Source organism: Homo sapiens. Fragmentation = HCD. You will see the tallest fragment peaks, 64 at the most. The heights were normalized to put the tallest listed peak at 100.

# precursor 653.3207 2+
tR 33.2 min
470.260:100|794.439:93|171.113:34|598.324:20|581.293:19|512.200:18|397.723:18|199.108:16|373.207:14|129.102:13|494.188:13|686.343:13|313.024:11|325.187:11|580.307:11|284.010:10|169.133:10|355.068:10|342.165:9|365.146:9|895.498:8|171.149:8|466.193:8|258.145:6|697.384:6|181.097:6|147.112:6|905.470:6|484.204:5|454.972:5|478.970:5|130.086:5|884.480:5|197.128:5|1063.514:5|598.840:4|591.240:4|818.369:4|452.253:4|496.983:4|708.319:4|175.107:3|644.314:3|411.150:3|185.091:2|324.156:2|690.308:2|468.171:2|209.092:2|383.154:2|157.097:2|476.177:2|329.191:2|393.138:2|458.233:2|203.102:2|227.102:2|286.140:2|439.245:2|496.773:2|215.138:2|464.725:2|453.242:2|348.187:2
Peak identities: y1 at 147.112, y3 at 373.207, y4 at 470.260, y5 at 598.324, y6 at 697.384, y7 at 794.439, y7++ at 397.723, y9++ at 496.773, b4 at 411.150, b5 at 512.200, b7 at 708.319, y1-H2O at 129.102, y1-NH3 at 130.086, y2-H2O at 258.145, y4-H2O at 452.253, y5-H2O at 580.307, y5-NH3 at 581.293, y8-H2O++ at 439.245, b4-H2O at 393.138, b5-H2O at 494.188, b6-H2O at 591.240, b7-H2O at 690.308, b8-H2O at 818.369, a4 at 383.154, a5 at 484.204, precursor-H2O++ at 644.314, internal SP-CO at 157.097, internal PV-CO at 169.133, internal PT-CO at 171.113, internal PT-H2O at 181.097, internal SP at 185.091, internal PV at 197.128, internal PT at 199.108, internal PE-H2O at 209.092, internal PE at 227.102, internal SPT at 286.140, internal PPE at 324.156, internal PVQ at 325.187
Proposed peptide: [-17.0265]-QDSPTPVQPPEK - 99%
Neutral mass: 1304.627 Da